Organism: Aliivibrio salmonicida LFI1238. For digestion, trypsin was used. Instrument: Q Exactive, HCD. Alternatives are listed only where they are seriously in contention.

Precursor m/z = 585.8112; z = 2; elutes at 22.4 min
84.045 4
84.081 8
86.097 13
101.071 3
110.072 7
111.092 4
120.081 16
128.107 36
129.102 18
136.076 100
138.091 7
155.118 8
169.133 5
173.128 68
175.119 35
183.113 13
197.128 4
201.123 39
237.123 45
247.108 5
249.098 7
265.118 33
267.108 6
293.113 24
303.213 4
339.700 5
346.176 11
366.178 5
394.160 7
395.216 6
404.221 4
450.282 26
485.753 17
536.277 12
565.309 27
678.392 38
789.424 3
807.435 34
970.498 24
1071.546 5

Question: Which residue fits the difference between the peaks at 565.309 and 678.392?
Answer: The difference is 113.083, which corresponds to leucine or isoleucine (L/I), residue mass 113.084.

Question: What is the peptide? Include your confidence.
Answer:
1) VTYEIDFKR (confidence 99%)

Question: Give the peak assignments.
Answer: 175.119 [y1], 303.213 [y2], 450.282 [y3], 565.309 [y4], 678.392 [y5], 339.700 [y5++], 807.435 [y6], 404.221 [y6++], 970.498 [y7], 485.753 [y7++], 1071.546 [y8], 536.277 [y8++], 201.123 [b2], 789.424 [y6-H2O], 395.216 [y6-H2O++], 183.113 [b2-H2O], 346.176 [b3-H2O], 173.128 [a2], 237.123 [TY-CO internal], 247.108 [TY-H2O internal], 265.118 [TY internal], 293.113 [YE internal], 394.160 [TYE internal], 84.045 [imm. E-H2O], 84.081 [imm. K-NH3], 86.097 [imm. L/I], 120.081 [imm. F], 136.076 [imm. Y]

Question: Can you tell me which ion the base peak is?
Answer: Ion: imm. Y. m/z: 136.076. Corresponds to the immonium ion of tyrosine.

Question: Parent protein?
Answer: 3-hydroxydecanoyl-[acyl-carrier-protein] dehydratase (fabA, B6ELS3), residues 125 to 133.

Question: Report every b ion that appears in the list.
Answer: b2.